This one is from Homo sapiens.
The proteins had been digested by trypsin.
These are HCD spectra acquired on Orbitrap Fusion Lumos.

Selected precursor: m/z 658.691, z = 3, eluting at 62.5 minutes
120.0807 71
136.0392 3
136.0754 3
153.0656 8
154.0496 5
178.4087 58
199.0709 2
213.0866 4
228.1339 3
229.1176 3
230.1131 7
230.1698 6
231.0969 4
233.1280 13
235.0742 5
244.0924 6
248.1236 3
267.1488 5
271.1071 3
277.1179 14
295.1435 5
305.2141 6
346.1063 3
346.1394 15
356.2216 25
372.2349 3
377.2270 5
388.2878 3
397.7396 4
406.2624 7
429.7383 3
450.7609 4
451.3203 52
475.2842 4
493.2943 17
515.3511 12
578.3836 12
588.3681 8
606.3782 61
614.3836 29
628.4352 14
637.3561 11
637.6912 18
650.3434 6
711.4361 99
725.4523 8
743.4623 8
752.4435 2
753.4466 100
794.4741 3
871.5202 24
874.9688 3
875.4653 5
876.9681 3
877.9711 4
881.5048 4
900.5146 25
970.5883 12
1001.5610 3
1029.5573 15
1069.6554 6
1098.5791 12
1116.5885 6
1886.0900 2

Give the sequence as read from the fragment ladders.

The 3+ precursor ion, m/z 658.691, has neutral mass 1973.051 Da.

y ladder from the C-terminus, baseline water + proton = 19.018:
y1 451.3203: +432.3025 = K(+304.21)
y2 614.3836: +163.0633 = Y
y3 711.4361: +97.0525 = P
Gap from the last y ion to MH+: 1262.62 = a gap, not read here

Here is the b series, read from the N-terminus and starting from a proton (1.007):
b1 406.2624: +405.2551 = T with the terminal +304.21
b2 493.2943: +87.0319 = S
b3 606.3782: +113.0839 = L/I
b4 753.4466: +147.0684 = F
b5 900.5146: +147.0680 = F
b6 1029.5573: +129.0427 = E
b7 1116.5885: +87.0312 = S

b 1116.5885 plus y 711.4361 differs from the neutral mass plus two protons by 147.04 = M(+15.99)

The peptide comes out as [TMTpro]-TSIFFESM[Oxidation]PYK[TMTpro], calculated mass 1973.047 Da. Telling L from I takes more than these masses.

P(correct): 99%
Peaks accounted for: y1 (451.32); y2 (614.38); y3 (711.44); y3++ (356.22); y4++ (429.74); b1 (406.26); b2 (493.29); b3 (606.38); b4 (753.45); b5 (900.51); b6 (1029.56); b7 (1116.59); y4-CH4SO (794.47); y4-CH4SO++ (397.74); y5-CH4SO (881.50); b2-H2O (475.28); b3-H2O (588.37); b7-H2O (1098.58); a3 (578.38); a4 (725.45); a6 (1001.56); precursor-CH4SO+++ (637.36); internal SM[Oxidation] (235.07); internal FF-CO (267.15); internal FE (277.12); internal FF (295.14); immonium F (120.08); immonium Y (136.08); tag ion (305.21); precursor-CH4SO+++ iso1 (637.69)